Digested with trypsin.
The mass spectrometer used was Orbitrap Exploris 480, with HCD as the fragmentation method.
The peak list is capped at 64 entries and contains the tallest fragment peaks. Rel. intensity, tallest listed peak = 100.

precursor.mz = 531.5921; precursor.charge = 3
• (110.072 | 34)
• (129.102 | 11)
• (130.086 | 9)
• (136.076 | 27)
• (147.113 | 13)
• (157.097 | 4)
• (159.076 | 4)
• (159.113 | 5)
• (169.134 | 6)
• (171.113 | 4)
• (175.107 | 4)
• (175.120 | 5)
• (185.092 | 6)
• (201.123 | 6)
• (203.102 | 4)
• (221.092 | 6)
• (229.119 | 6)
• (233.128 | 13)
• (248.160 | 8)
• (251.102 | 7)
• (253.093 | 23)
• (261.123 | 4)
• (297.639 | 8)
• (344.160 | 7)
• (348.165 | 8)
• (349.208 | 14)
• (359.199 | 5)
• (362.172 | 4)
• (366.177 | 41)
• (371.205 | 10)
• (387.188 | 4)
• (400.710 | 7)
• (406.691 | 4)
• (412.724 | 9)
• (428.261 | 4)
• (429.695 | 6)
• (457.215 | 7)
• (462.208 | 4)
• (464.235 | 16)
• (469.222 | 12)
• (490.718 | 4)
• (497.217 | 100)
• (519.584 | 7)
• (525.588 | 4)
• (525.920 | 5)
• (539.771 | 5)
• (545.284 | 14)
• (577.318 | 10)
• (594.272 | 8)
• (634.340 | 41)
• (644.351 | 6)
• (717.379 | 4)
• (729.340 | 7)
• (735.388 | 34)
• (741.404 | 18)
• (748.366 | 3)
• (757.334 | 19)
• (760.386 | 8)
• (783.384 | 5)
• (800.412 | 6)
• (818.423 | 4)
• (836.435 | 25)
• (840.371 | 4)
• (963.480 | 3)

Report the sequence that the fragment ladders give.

A neutral mass of 1591.754 Da follows from the precursor at m/z 531.5921 with charge 3+.

Start at 19.018 (water plus a proton) and follow the y series from the C-terminus:
y1 147.113: +128.095 = K
y2 248.160: +101.047 = T
y3 349.208: +101.048 = T
y4 464.235: +115.027 = D
y5 577.318: +113.083 = L/I
y6 634.340: +57.022 = G
y7 735.388: +101.048 = T
y8 836.435: +101.047 = T
From the last y ion up to MH+: 756.33 = a gap, not read here

b series | from N-terminus | start H+ (1.007):
b2 253.093: +252.086 = perhaps D + H (order unknown)
b3 366.177: +113.084 = L/I
b4 497.217: +131.040 = M
b5 594.272: +97.055 = P
b6 757.334: +163.062 = Y

Putting the steps together: [gap 252.086]LMPYTTGLDTTK. This is not a full sequence. L stands for leucine or isoleucine, which have the same mass.

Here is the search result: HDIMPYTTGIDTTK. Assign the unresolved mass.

Gap 252.086 -> HD (252.086)
Total: 1591.755 Da calculated, 1591.754 Da from the precursor.

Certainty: secure
Annotation:
147.113	y1
248.160	y2
349.208	y3
175.107	y3++
464.235	y4
577.318	y5
634.340	y6
735.388	y7
836.435	y8
253.093	b2
366.177	b3
497.217	b4
594.272	b5
297.639	b5++
757.334	b6
429.695	b7++
129.102	y1-H2O
130.086	y1-NH3
717.379	y7-H2O
818.423	y8-H2O
539.771	y10-H2O++
348.165	b3-H2O
840.371	b7-H2O
469.222	a4
729.340	a6
525.588	parent-H2O+++
525.920	parent-NH3+++
159.076	internal TG
171.113	internal GI
185.092	internal TT-H2O
201.123	internal DI-CO
203.102	internal TT
229.119	internal DI
233.128	internal PY-CO
261.123	internal PY
344.160	internal PYT-H2O
362.172	internal PYT
387.188	internal TGID
457.215	internal DIMP
110.072	imm H
136.076	imm Y